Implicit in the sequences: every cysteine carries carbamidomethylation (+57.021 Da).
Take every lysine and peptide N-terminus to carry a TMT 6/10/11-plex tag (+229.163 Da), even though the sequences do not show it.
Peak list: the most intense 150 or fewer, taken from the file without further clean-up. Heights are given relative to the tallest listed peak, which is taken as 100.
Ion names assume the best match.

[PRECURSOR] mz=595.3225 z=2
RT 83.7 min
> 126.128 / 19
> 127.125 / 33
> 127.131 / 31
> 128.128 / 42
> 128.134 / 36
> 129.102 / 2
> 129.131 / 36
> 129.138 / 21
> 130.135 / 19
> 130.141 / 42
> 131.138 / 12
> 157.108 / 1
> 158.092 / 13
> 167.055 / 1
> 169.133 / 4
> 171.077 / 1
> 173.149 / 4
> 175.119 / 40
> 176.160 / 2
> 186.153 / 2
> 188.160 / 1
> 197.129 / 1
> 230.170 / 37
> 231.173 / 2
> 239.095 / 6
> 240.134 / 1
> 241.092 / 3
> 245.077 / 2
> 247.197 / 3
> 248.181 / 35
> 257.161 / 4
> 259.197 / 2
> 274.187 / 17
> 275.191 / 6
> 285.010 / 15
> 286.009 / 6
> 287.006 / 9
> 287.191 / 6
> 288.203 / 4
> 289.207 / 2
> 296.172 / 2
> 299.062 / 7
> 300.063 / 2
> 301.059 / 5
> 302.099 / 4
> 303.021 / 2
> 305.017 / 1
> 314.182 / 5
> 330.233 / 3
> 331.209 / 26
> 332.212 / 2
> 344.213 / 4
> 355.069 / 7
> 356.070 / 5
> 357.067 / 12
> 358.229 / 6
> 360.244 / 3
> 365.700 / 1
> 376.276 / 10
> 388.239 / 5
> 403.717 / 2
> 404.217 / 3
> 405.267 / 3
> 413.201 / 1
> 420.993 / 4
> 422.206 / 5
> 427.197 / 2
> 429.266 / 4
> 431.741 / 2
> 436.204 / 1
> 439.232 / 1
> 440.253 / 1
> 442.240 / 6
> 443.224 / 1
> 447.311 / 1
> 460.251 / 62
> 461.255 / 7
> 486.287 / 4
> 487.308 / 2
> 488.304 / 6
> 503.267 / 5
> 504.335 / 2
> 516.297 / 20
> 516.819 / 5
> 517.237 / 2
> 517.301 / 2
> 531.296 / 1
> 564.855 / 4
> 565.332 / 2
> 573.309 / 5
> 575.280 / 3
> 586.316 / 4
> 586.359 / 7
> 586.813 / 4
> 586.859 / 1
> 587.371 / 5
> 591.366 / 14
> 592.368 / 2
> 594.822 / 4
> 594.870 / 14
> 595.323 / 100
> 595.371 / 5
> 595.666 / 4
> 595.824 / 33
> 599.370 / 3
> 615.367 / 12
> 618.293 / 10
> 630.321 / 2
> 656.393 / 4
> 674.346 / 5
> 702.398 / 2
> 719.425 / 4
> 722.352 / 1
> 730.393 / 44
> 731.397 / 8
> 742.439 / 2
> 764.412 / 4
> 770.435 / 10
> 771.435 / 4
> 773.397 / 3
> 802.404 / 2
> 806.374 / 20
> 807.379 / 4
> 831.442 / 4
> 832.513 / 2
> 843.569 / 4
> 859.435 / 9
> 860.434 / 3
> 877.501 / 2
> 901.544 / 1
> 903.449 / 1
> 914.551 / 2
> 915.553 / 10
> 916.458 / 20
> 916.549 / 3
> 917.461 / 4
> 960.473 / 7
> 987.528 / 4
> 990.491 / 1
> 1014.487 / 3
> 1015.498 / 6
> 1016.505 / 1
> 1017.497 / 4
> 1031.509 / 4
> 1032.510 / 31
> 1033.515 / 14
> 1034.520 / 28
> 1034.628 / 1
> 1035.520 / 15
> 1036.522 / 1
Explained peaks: 175.12 y1; 274.19 y2; 331.21 y3; 460.25 y4; 575.28 y5; 674.35 y6; 802.40 y7; 903.45 y8; 287.19 b1; 388.24 b2; 516.30 b3; 615.37 b4; 730.39 b5; 859.44 b6; 916.46 b7; 157.11 y1-18; 158.09 y1-17; 257.16 y2-17; 314.18 y3-17; 442.24 y4-18; 443.22 y4-17; 259.20 a1; 360.24 a2; 488.30 a3; 587.37 a4; 702.40 a5; 831.44 a6; 586.32 precursor-18^2+; 595.32 precursor^2+; 245.08 internal-DE; 302.10 internal-DEG; 230.17 whole tag; 126.13 reporter; 127.13 reporter; 127.13 reporter; 128.13 reporter; 128.13 reporter; 129.13 reporter; 129.14 reporter; 130.14 reporter; 130.14 reporter; 131.14 reporter; 231.17 whole tag 13C; 275.19 y2 13C; 332.21 y3 13C; 461.26 y4 13C; 517.30 b3 13C; 586.81 precursor-18^2+ 13C; 595.82 precursor^2+ 13C; 731.40 b5 13C; 860.43 b6 13C; 917.46 b7 13C
Sequence: GTQVDEGVR, 99%
Mods: only the fixed ones
Elemental formula: C46[13C]4H85N14[15N]O18
Monoisotopic mass: 1188.6302 Da
Precursor error: +0.2 ppm
Explained intensity: 63%
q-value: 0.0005
Protein: Dihydropyrimidinase-related protein 3 (DPYSL3, Q14195)
Protein positions: 542-550
Organism: Homo sapiens
Precursor neutral mass: 1188.630 Da

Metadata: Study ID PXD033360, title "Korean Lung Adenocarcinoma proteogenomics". Species: Homo sapiens. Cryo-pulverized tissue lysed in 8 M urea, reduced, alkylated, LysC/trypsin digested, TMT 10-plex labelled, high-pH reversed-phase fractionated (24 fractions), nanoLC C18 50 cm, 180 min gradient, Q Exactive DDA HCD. Sample conditions: material: lung tissue; clinical group: never-smoker lung adenocarcinoma without EGFR or ALK alteration; extract: tryptic peptides, high-pH reversed-phase fraction, global proteome; fraction: 8. Proteolytic enzyme: trypsin. Instrument and fragmentation method: Q Exactive, HCD.